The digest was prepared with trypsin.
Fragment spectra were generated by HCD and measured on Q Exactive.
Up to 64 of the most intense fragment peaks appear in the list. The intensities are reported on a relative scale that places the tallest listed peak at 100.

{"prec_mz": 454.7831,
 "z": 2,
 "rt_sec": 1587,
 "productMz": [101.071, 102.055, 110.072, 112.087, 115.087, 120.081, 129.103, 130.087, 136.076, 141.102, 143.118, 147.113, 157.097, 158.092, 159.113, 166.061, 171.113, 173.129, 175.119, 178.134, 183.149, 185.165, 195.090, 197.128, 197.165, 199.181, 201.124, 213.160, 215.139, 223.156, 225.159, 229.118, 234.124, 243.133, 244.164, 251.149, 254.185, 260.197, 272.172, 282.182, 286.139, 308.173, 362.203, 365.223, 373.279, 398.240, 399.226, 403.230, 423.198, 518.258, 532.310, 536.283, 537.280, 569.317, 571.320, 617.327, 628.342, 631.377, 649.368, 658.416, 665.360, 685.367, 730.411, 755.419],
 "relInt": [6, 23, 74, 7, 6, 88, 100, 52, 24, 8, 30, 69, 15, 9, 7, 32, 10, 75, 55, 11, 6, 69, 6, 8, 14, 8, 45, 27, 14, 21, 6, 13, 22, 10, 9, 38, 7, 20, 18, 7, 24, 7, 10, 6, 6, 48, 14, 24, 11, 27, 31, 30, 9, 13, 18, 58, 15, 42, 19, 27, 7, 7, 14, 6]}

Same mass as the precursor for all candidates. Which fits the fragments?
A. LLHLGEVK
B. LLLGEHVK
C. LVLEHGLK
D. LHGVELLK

Candidate D: LHGVELLK.

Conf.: confident, 99%
Fragment annotation: 147.113 is y1, 260.197 is y2, 373.279 is y3, 658.416 is y6, 398.240 is y7++, 251.149 is b2, 308.173 is b3, 536.283 is b5, 649.368 is b6, 129.103 is y1-H2O, 130.087 is y1-NH3, 223.156 is a2, 286.139 is internal-GVE, 399.226 is internal-GVEL, 423.198 is internal-HGVE, 102.055 is imm E, 110.072 is imm H